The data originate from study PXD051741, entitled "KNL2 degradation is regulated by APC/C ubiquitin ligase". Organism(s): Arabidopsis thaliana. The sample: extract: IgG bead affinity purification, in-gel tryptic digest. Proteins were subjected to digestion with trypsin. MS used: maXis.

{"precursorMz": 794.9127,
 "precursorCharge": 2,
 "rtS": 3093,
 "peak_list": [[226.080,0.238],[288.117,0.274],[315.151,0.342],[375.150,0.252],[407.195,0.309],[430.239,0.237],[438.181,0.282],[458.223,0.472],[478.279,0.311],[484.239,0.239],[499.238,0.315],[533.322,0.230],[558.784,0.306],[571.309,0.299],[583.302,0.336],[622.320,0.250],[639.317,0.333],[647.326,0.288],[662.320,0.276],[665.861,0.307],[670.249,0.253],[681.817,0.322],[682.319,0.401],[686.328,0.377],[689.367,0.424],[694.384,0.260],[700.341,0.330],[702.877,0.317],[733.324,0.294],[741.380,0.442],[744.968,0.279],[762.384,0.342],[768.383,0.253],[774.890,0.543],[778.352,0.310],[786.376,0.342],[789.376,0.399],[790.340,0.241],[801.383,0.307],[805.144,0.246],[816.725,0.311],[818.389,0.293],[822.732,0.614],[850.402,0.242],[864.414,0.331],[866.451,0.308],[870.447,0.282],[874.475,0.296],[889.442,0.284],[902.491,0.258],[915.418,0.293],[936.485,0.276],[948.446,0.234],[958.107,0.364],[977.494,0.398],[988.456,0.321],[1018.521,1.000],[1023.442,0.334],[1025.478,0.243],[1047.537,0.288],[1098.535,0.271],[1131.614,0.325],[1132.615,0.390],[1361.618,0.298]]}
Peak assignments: 458.223: b5, 571.309: b6, 686.328: b7, 689.367: y6, 1018.521: y9, 1131.614: y10, 1132.615: y10 M+1
Sequence: ASAEVIDTLAM[Oxidation]NLPK - probable, 90%
Modified residues: oxidation on M11; Chemical formula: C68H117N17O24S; Calculated monoisotopic mass: 1587.8178 Da; Precursor error: -4.4 ppm; Cleavages seen: 4 of 14; Observed mass: 1587.811 Da; Order not fixed by the main ion series: A1-V5, T8-L9, A10-K15